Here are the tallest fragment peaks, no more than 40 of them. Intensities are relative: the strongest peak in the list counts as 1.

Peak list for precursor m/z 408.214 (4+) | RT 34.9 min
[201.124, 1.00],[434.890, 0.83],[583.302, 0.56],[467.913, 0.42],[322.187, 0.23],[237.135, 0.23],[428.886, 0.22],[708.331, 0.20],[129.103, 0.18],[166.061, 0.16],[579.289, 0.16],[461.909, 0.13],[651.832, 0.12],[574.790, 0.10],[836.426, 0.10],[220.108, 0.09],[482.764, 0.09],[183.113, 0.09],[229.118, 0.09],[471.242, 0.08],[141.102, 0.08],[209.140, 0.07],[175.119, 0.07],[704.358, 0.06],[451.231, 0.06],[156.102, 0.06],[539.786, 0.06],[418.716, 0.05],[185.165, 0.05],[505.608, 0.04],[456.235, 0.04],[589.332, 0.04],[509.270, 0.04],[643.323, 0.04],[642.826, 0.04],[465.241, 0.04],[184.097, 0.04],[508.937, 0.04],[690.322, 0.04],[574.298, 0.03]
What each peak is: y1 = 175.119 | y2 = 322.187 | y3 = 451.231 | y4 = 579.289 | y5 = 708.331 | y6 = 836.426 | y6++ = 418.716 | y7++ = 482.764 | y8++ = 539.786 | y9++ = 583.302 | y10++ = 651.832 | y10+++ = 434.890 | y11+++ = 467.913 | y12+++ = 505.608 | b2 = 229.118 | b4 = 465.241 | y5-H2O = 690.322 | y9-H2O++ = 574.298 | y9-NH3++ = 574.790 | y10-H2O++ = 642.826 | y10-NH3++ = 643.323 | a2 = 201.124 | int(VH-CO) = 209.140 | int(VH) = 237.135
Call: DLVHSNKKEQEFR
Confidence: confident, 99%
Calculated monoisotopic mass: 1628.8271 Da
Share of listed intensity explained: 77%
Species: Homo sapiens
Measured neutral mass: 1628.827 Da

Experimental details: Material from Homo sapiens was analysed. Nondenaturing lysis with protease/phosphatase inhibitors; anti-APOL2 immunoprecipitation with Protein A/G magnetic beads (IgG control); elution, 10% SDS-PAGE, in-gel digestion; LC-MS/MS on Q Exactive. Recorded for this sample: strain: LX-2; material: cell lysate; treatment: TGF-β1. Proteolysis was carried out with trypsin. MS instrument: Q Exactive | fragmentation: HCD.